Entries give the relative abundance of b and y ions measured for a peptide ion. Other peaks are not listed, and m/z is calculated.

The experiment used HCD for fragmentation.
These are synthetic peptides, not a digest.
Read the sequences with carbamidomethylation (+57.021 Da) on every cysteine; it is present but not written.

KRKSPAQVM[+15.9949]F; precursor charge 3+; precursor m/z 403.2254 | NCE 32
• 166.086 → 44 <y1>;
• 207.153 → 1 <b3^2+>;
• 250.669 → 2 <b4^2+>;
• 285.203 → 6 <b2>;
• 299.195 → 2 <b5^2+>;
• 313.122 → 5 <y2>;
• 334.714 → 11 <b6^2+>;
• 398.743 → 89 <b7^2+>;
• 413.298 → 9 <b3>;
• 448.277 → 100 <b8^2+>;
• 500.330 → 5 <b4>;
• 521.795 → 10 <b9^2+>;
• 597.383 → 2 <b5>;
• 668.420 → 7 <b6>;
• 796.479 → 11 <b7>

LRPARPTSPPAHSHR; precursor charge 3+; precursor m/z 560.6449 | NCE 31
• 175.119 → 33 <y1>;
• 268.638 → 4 <y4^2+>;
• 270.192 → 13 <b2>;
• 297.695 → 16 <b5^2+>;
• 401.209 → 15 <y7^2+>;
• 440.262 → 15 <b8^2+>;
• 641.362 → 4 <b12^2+>;
• 684.878 → 6 <b13^2+>;
• 704.359 → 5 <y6>;
• 705.871 → 100 <y13^2+>;
• 753.408 → 36 <b14^2+>;
• 801.411 → 13 <y7>;
• 1086.544 → 5 <y10>

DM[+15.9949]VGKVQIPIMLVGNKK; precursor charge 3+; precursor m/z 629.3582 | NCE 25
• 147.113 → 11 <y1>;
• 263.070 → 19 <b2>;
• 275.208 → 3 <y2>;
• 362.138 → 8 <b3>;
• 387.694 → 11 <b7^2+>;
• 395.236 → 6 <y7^2+>;
• 444.236 → 17 <b8^2+>;
• 446.272 → 21 <y4>;
• 492.763 → 26 <b9^2+>;
• 500.305 → 100 <y9^2+>;
• 545.341 → 24 <y5>;
• 549.305 → 14 <b10^2+>;
• 556.847 → 6 <y10^2+>;
• 614.825 → 21 <b11^2+>;
• 658.425 → 34 <y6>;
• 671.367 → 9 <b12^2+>;
• 720.901 → 4 <b13^2+>;
• 762.968 → 25 <y14^2+>;
• 774.381 → 22 <b7>;
• 789.465 → 35 <y7>;
• 812.503 → 26 <y15^2+>;
• 887.466 → 39 <b8>;
• 902.549 → 8 <y8>;
• 999.602 → 50 <y9>;
• 1097.602 → 6 <b10>

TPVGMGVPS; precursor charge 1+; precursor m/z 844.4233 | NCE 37
• 199.108 → 54 <b2>;
• 203.103 → 100 <y2>;
• 298.176 → 42 <b3>;
• 355.198 → 81 <b4>;
• 486.238 → 15 <b5>;
• 543.260 → 54 <b6>;
• 642.328 → 11 <b7>

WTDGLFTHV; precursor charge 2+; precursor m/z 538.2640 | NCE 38
• 118.086 → 1 <y1>;
• 255.145 → 100 <y2>;
• 288.134 → 5 <b2>;
• 356.193 → 42 <y3>;
• 503.261 → 23 <y4>;
• 616.345 → 4 <y5>;
• 673.367 → 18 <y6>;
• 788.394 → 17 <y7>;
• 889.441 → 16 <y8>

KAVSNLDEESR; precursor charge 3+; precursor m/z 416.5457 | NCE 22
• 175.119 → 8 <y1>;
• 200.139 → 8 <b2>;
• 260.622 → 4 <y4^2+>;
• 262.151 → 29 <y2>;
• 299.208 → 21 <b3>;
• 307.187 → 7 <b6^2+>;
• 318.135 → 11 <y5^2+>;
• 364.701 → 5 <b7^2+>;
• 374.677 → 14 <y6^2+>;
• 386.240 → 5 <b4>;
• 391.194 → 45 <y3>;
• 429.222 → 1 <b8^2+>;
• 500.283 → 77 <b5>;
• 520.236 → 100 <y4>;
• 613.367 → 24 <b6>;
• 635.263 → 100 <y5>;
• 728.394 → 17 <b7>;
• 748.347 → 6 <y6>;
• 857.436 → 4 <b8>

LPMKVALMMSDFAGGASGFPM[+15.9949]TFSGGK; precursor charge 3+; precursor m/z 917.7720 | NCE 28
• 147.113 → 4 <y1>;
• 204.134 → 4 <y2>;
• 211.144 → 6 <b2>;
• 261.156 → 13 <y3>;
• 342.185 → 4 <b3>;
• 348.188 → 31 <y4>;
• 372.173 → 8 <y7^2+>;
• 420.700 → 43 <y8^2+>;
• 470.280 → 4 <b4>;
• 494.234 → 7 <y9^2+>;
• 495.256 → 15 <y5>;
• 508.279 → 2 <b9^2+>;
• 551.795 → 1 <b10^2+>;
• 566.261 → 4 <y11^2+>;
• 569.348 → 6 <b5>;
• 596.304 → 19 <y6>;
• 601.779 → 2 <y12^2+>;
• 609.308 → 29 <b11^2+>;
• 640.385 → 16 <b6>;
• 658.801 → 2 <y14^2+>;
• 682.842 → 6 <b12^2+>;
• 694.319 → 5 <y15^2+>;
• 718.361 → 6 <b13^2+>;
• 743.339 → 4 <y7>;
• 746.872 → 2 <b14^2+>;
• 753.469 → 11 <b7>;
• 767.853 → 2 <y16^2+>;
• 775.382 → 7 <b15^2+>;
• 810.901 → 2 <b16^2+>;
• 840.392 → 100 <y8>;
• 854.417 → 4 <b17^2+>;
• 882.928 → 3 <b18^2+>;
• 884.510 → 13 <b8>;
• 987.460 → 11 <y9>;
• 1015.550 → 9 <b9>;
• 1044.482 → 33 <y10>;
• 1102.582 → 4 <b10>;
• 1131.514 → 38 <y11>;
• 1202.551 → 8 <y12>;
• 1202.564 → 8 <b23^2+>;
• 1217.609 → 12 <b11>;
• 1259.573 → 13 <y13>;
• 1316.594 → 31 <y14>;
• 1319.612 → 2 <y26^2+>;
• 1364.677 → 7 <b12>;
• 1387.631 → 11 <y15>;
• 1435.715 → 7 <b13>;
• 1492.736 → 3 <b14>;
• 1620.795 → 2 <b16>

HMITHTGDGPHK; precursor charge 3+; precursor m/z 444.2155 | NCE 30
• 147.113 → 68 <y1>;
• 269.107 → 100 <b2>;
• 310.652 → 92 <b5^2+>;
• 361.176 → 29 <b6^2+>;
• 382.191 → 20 <b3>;
• 424.704 → 31 <y8^2+>;
• 438.246 → 71 <y4>;
• 447.200 → 40 <b8^2+>;
• 483.238 → 66 <b4>;
• 524.237 → 77 <b10^2+>;
• 553.273 → 24 <y5>;
• 610.294 → 74 <y6>;
• 711.342 → 66 <y7>

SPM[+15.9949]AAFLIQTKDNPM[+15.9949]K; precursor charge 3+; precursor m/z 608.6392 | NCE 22
• 147.113 → 6 <y1>;
• 185.092 → 24 <b2>;
• 332.127 → 6 <b3>;
• 391.201 → 4 <y3>;
• 403.165 → 18 <b4>;
• 474.202 → 24 <b5>;
• 489.240 → 15 <y8^2+>;
• 505.244 → 17 <y4>;
• 545.782 → 19 <y9^2+>;
• 602.324 → 36 <y10^2+>;
• 602.823 → 7 <b11^2+>;
• 620.271 → 6 <y5>;
• 621.270 → 16 <b6>;
• 660.337 → 22 <b12^2+>;
• 675.858 → 63 <y11^2+>;
• 711.376 → 87 <y12^2+>;
• 734.354 → 26 <b7>;
• 746.895 → 98 <y13^2+>;
• 820.413 → 100 <y14^2+>;
• 839.402 → 20 <b15^2+>;
• 847.438 → 7 <b8>;
• 849.413 → 16 <y7>;
• 977.472 → 7 <y8>